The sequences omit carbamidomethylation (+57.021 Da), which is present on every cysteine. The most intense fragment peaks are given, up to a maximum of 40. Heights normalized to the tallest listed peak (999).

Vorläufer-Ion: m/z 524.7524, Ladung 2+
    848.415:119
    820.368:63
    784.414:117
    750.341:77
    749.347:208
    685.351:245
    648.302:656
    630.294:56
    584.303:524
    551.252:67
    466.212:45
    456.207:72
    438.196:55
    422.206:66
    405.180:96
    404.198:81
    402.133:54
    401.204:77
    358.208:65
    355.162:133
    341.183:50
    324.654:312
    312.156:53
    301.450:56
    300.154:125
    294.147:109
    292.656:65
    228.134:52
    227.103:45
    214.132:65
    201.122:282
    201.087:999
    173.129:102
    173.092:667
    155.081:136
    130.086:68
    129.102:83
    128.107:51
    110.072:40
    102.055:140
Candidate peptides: {"AEVTPEQM[+15.9949]K": 0.99}
PTMs: oxidation on M8
Formula: C43H73N11O17S
Theoretical neutral mass: 1047.4907 Da
Precursor mass error: -0.4 ppm
Cleavages seen: 6 of 8
Observed mass: 1047.490 Da
Fragment assignments:
m/z 294.15: y2
m/z 422.21: y3
m/z 551.25: y4
m/z 648.30: y5
m/z 324.65: y5++
m/z 749.35: y6
m/z 848.42: y7
m/z 201.09: b2
m/z 300.15: b3
m/z 401.20: b4
m/z 129.10: y1-H2O
m/z 130.09: y1-NH3
m/z 358.21: y3-CH4SO
m/z 404.20: y3-H2O
m/z 405.18: y3-NH3
m/z 584.30: y5-CH4SO
m/z 630.29: y5-H2O
m/z 292.66: y5-CH4SO++
m/z 685.35: y6-CH4SO
m/z 784.41: y7-CH4SO
m/z 173.09: a2
m/z 173.13: VT-CO internal
m/z 201.12: VT internal
m/z 227.10: PE internal
m/z 355.16: PEQ internal
m/z 456.21: TPEQ internal
m/z 102.06: immonium E

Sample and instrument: The sample material stems from Sus scrofa domesticus. The protein sample was treated with trypsin for digestion. Run on Q Exactive HF, fragmented with HCD.